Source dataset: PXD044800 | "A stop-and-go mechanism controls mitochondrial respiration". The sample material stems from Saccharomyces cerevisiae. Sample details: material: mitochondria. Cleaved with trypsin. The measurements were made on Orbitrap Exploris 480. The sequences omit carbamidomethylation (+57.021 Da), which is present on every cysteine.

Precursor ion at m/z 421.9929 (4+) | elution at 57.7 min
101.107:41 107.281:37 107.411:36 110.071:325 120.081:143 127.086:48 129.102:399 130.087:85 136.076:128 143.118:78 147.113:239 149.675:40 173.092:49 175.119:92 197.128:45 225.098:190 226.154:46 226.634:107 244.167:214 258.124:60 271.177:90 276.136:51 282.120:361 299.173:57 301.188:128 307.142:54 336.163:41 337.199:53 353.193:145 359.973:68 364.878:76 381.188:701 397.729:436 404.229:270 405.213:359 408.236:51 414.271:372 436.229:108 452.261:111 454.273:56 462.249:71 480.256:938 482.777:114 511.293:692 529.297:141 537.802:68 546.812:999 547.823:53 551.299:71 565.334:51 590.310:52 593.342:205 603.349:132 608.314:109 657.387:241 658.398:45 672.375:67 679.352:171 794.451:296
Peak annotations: y1 147.113 | y2 244.167 | y3 301.188 | y4 414.271 | y5 529.297 | y6 657.387 | y7 794.451 | y7++ 397.729 | y8++ 454.273 | y9++ 482.777 | y10++ 511.293 | y11++ 546.812 | y11+++ 364.878 | y12++ 603.349 | b2 225.098 | b3 282.120 | b4 381.188 | b5 480.256 | b6 593.342 | y1-H2O 129.102 | y1-NH3 130.087 | y2-H2O 226.154 | y11-H2O++ 537.802 | b5-H2O 462.249 | a4 353.193 | a5 452.261 | int. IAGG 299.173 | imm(K) 101.107 | imm(H) 110.071
Peptide candidates:
1) SHGVVIAGGIHKDIGPK [99%]
Formula: C75H125N23O21
Theoretical neutral mass: 1683.9420 Da
Intensity explained: 75%
Source protein: Alanine--glyoxylate aminotransferase 1 (AGX1, P43567)
Location: 335-351
Taxon: Saccharomyces cerevisiae
Order not fixed by the main ion series: S1-H2